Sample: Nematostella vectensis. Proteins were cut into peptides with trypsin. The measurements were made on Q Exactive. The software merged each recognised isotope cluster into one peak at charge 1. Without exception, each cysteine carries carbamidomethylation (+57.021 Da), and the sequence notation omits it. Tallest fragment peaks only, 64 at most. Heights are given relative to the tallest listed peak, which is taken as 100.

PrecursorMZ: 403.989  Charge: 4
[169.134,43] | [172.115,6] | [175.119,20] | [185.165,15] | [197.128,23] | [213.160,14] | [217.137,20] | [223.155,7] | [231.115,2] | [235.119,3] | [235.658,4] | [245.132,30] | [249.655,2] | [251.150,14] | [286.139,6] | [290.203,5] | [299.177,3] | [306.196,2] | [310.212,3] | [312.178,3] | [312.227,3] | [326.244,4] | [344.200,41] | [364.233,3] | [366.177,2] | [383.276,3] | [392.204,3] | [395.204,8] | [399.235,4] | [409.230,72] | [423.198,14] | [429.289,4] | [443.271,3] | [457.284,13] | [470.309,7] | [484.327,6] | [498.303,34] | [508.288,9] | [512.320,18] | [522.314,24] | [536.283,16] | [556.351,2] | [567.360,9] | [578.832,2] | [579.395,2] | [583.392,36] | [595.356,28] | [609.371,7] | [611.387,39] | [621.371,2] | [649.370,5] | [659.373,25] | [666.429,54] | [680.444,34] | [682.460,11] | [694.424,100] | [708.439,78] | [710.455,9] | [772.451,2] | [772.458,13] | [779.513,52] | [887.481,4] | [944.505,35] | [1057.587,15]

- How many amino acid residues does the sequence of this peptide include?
  A total of 14 residues.

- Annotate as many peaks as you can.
  175.12 y_1, 312.18 y_2, 409.23 y_3, 522.31 y_4, 659.37 y_5, 772.46 y_6, 887.48 y_7, 944.51 y_8, 1057.59 y_9, 578.83 y_10++, 245.13 b_2, 344.20 b_3, 457.28 b_4, 556.35 b_5, 392.20 y_3-NH3, 217.14 a_2, 429.29 a_4, 286.14 LGD internal, 312.23 VLV internal, 326.24 LVL internal, 364.23 LHI internal, 366.18 DLH internal, 423.20 GDLH internal

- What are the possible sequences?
  MLVLVLGDLHIPHR (0.99)

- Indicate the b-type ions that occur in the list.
  b2, b3, b4 and b5.

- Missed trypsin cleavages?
  Zero.

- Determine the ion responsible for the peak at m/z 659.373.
  For m/z 659.373, the assignment is y_5: the last 5 residues (HIPHR), charge 1+.

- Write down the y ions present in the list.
  y1, y2, y3, y4, y5, y6, y7, y8, y9 and y10.